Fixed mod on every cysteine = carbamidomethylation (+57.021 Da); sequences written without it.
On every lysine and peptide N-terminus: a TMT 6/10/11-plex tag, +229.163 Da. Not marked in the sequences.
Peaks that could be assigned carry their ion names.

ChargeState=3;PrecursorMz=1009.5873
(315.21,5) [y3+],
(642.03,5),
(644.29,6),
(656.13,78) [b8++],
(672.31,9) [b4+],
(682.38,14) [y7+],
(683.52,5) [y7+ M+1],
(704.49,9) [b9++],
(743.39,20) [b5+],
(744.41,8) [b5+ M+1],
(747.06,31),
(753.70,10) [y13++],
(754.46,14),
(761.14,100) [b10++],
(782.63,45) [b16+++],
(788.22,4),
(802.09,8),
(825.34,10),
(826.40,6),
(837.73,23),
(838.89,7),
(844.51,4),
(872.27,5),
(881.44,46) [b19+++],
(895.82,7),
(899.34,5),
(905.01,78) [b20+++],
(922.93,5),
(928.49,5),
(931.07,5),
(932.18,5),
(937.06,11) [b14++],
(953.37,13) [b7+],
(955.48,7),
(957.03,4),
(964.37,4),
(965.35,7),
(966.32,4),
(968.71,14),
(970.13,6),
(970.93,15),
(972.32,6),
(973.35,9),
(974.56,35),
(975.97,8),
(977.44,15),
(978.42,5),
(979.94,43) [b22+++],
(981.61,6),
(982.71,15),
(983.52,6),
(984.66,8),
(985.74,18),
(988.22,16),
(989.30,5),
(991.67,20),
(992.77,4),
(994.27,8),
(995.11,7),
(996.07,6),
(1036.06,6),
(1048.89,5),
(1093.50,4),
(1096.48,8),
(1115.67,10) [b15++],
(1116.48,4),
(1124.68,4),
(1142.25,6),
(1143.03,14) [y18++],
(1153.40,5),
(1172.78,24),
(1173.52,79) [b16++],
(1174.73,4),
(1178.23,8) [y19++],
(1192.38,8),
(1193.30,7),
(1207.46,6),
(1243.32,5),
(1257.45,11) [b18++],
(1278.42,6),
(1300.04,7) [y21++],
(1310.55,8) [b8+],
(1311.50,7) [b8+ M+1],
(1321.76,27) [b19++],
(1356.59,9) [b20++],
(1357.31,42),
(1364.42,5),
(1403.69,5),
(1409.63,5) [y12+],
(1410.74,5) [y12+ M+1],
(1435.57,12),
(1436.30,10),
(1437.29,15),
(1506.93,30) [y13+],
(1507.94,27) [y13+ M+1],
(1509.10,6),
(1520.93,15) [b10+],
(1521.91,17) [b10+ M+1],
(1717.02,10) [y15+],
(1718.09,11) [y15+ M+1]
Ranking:
* AQGWAPLKPLPPSAKDPAQAPQA (confidence 99%)
PTMs: only the fixed ones; Elemental formula: C131[13C]12H227N32[15N]3O36; Matched intensity: 57%; Cleavages seen: 15 of 22; From protein: Copine-1 (CPNE1, Q99829); Protein's organism: Homo sapiens; Measured neutral mass: 3025.740 Da; Order not shown by the fragments: A1-Q2, G3-W4, P6-L7, P12-A14, P17-A18, P21-Q22

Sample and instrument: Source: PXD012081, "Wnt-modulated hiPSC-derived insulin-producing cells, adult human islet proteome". The origin of the sample is Homo sapiens. Conditions of this sample: run type: fraction series; material: hiPSC-derived pancreatic endocrine cells and adult pancreatic islets (mixed in TMT pool); extract: basic pH reversed-phase peptide fraction. Enzyme: trypsin. Instrument: Orbitrap Fusion (fragmentation by CID). Expect fragment mass errors of up to 0.5 m/z.